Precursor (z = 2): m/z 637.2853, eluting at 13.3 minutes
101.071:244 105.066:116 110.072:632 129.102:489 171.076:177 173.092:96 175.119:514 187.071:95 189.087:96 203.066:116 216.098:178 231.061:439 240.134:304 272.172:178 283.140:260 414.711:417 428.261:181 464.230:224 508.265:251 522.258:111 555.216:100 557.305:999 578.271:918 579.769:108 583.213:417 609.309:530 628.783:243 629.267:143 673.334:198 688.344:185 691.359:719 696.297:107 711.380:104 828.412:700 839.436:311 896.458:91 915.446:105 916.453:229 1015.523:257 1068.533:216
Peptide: DDSQHINAMSR
Match confidence: secure, 99%
Alternative assignments: none in contention
PTMs: none
Formula: C49H80N18O20S
Calculated monoisotopic mass: 1272.5517 Da
Error: +3.4 ppm
Intensity explained: 50%
Bond coverage: 7 of 10
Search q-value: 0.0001
Organism: Myxococcus xanthus
Neutral mass: 1272.556 Da
Order not shown by the fragments: S3-Q4, A8-S10
Explained peaks:
| m/z | ion |
|---|---|
| 101.071 | immonium Q |
| 110.072 | immonium H |
| 175.119 | y1 |
| 203.066 | a2 |
| 216.098 | internal SQ |
| 231.061 | b2 |
| 414.711 | y7(2+) |
| 464.230 | y4 |
| 522.258 | y9(2+) |
| 555.216 | a5 |
| 578.271 | y5 |
| 579.769 | y10(2+) |
| 583.213 | b5 |
| 691.359 | y6 |
| 696.297 | b6 |
| 828.412 | y7 |

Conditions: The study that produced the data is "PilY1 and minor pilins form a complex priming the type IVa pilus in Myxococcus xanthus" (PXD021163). The analysed material came from Myxococcus xanthus DK 1622. Sample details: strain: DK1622 derivative. Protein digestion was performed with trypsin. Mass spectrometer used: Q Exactive.